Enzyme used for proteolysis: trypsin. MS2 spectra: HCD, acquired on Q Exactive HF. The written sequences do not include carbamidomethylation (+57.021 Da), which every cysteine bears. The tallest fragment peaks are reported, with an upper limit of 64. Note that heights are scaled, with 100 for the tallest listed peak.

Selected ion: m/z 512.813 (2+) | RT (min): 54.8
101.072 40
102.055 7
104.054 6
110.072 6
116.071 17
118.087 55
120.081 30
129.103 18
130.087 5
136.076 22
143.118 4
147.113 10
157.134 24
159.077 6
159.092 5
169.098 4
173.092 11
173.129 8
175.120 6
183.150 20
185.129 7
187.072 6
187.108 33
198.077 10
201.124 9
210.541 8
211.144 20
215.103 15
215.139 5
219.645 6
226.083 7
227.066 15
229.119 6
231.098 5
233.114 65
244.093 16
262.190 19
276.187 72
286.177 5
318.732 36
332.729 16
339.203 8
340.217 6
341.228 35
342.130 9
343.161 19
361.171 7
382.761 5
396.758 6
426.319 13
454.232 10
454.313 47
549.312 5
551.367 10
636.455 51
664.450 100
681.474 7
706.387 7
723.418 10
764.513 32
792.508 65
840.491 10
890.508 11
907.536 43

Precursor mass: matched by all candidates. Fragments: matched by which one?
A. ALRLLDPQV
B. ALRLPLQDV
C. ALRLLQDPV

Final answer: B, ALRLPLQDV. b and y ion matches: 6 for A, 14 for B and 7 for C.

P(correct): 99%
Ions assigned: 118.087 y1, 233.114 y2, 361.171 y3, 840.491 y7, 185.129 b2, 341.228 b3, 454.313 b4, 551.367 b5, 276.187 b5^2, 664.450 b6, 332.729 b6^2, 792.508 b7, 396.758 b7^2, 907.536 b8, 215.103 y2-H2O, 343.161 y3-H2O, 890.508 b8-NH3, 157.134 a2, 426.319 a4, 636.455 a6, 764.513 a7, 183.150 int LP-CO, 211.144 int LP, 244.093 int QD, 339.203 int PLQ, 454.232 int PLQD, 101.072 Q immonium